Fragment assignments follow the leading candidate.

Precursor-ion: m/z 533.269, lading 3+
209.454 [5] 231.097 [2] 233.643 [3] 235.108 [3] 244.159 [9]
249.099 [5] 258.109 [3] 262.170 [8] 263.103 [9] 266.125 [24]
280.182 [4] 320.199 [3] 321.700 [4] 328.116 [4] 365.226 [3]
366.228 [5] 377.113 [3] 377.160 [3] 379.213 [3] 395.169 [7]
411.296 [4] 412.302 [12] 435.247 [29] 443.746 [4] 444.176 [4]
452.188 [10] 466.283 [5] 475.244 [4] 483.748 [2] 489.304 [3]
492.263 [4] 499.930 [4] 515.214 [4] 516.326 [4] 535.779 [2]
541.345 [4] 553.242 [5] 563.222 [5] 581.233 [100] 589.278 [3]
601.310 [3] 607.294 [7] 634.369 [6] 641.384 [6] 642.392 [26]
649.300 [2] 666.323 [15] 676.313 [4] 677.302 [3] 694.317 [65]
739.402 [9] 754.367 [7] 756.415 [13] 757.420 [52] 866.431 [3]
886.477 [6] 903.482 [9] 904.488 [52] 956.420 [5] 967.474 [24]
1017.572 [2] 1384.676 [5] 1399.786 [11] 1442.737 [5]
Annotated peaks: y2 +EK(+4.03) 280.182, y3 +K(+4.03) 412.302, y4 +E 541.345, y5 +T 642.392, y5^2+ 321.700, y6 +D 757.420, y6^2+ 379.213, y7 +F 904.488, y8 +I 1017.572, b2 +HQ 266.125, b3 +E 395.169, b4 +G 452.188, b5 +E 581.233, b6 +I 694.317, b8 +FD 956.420, y2-18 262.170, y6-18 739.402, y7-18 886.477, y7-18^2+ 443.746, y12-18 1442.737, b2-17 249.099, b3-18 377.160, b5-18 563.222, b6-18 676.313, a5 553.242, a6 666.323, TE internal 231.097, FD-28 internal 235.108, QE internal 258.109, FD internal 263.103, QEGE internal 444.176, TEK(+4.03)E internal 492.263
Putative peptide: HQEGEIFDTEK(+4.03)EK(+4.03)
ID confidence: 99%
Close rivals: none close
Elemental formula: C68H96[2H]8N18O26; Bonds covered: 10 of 12; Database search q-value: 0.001; Source protein: Large ribosomal subunit protein eL6 (RPL6, Q02878)

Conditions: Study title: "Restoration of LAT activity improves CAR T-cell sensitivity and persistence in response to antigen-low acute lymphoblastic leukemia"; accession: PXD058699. In terms of species, the sample is from Homo sapiens. Peptides were produced with trypsin as the protease. Instrument of acquisition: Q Exactive HF-X. Fragment m/z values are singly charged equivalents where a charge could be assigned, and as recorded otherwise.